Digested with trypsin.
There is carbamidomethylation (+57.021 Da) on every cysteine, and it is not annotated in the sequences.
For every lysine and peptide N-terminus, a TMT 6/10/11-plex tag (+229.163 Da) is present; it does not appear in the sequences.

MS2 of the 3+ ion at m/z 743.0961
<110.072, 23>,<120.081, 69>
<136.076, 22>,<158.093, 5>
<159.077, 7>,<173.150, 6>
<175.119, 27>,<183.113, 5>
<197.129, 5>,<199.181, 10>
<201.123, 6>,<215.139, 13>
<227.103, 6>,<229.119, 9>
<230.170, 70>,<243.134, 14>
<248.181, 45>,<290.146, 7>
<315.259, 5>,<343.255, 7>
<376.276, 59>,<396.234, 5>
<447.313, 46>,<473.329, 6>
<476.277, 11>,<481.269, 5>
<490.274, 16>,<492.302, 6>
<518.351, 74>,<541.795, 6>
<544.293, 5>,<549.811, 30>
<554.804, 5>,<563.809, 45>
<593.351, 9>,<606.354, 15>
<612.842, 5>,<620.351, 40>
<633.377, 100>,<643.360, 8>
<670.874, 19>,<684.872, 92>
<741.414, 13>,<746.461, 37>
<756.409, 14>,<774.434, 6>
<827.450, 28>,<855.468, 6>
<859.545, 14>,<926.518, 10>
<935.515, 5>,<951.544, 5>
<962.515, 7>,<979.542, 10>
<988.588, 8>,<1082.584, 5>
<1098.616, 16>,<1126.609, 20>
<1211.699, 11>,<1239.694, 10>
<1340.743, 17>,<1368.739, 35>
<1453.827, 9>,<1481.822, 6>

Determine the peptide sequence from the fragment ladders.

The 3+ precursor at m/z 743.0961 corresponds to a neutral mass of 2226.266 Da.

Reading the y ions from the C-terminus, with water plus a proton (19.018) as the start:
y1 376.276: +357.258 = K(+229.16)
y2 447.313: +71.037 = A
y3 518.351: +71.038 = A
y4 633.377: +115.026 = D
y5 746.461: +113.084 = L/I
y6 859.545: +113.084 = L/I
y7 988.588: +129.043 = E
Gap between the last y ion and the whole peptide (MH+): 1238.69 = an unread stretch

b series, N-terminal residue first, counted from a proton (1.007):
b1 343.255: +342.248 = L/I with the terminal +229.16
b(n) 979.542: +636.287 = an unread stretch
b(n) 1126.609: +147.067 = F
b(n) 1239.694: +113.085 = L/I
b(n) 1368.739: +129.045 = E
b(n) 1481.822: +113.083 = L/I

From these steps alone: L<636.287>FLELLDAAK. Mass does not tell L from I, so L stands for either.

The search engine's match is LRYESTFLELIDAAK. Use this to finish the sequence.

The gap of 636.287 is RYEST, calculated 636.287.
The peptide's calculated mass is 2226.267 Da.

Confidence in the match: 0.99
Annotated peaks:
376.276 y1
447.313 y2
518.351 y3
633.377 y4
746.461 y5
859.545 y6
988.588 y7
343.255 b1
396.234 b4 2+
979.542 b6
490.274 b6 2+
1126.609 b7
563.809 b7 2+
1239.694 b8
620.351 b8 2+
1368.739 b9
684.872 b9 2+
1481.822 b10
741.414 b10 2+
855.468 b12 2+
774.434 b4-NH3
962.515 b6-NH3
481.269 b6-H2O 2+
554.804 b7-H2O 2+
315.259 a1
951.544 a6
1098.616 a7
1211.699 a8
1340.743 a9
1453.827 a10
201.123 internal ID-CO
215.139 internal LE-CO
229.119 internal ID
243.134 internal LE
120.081 imm F
136.076 imm Y
230.170 whole tag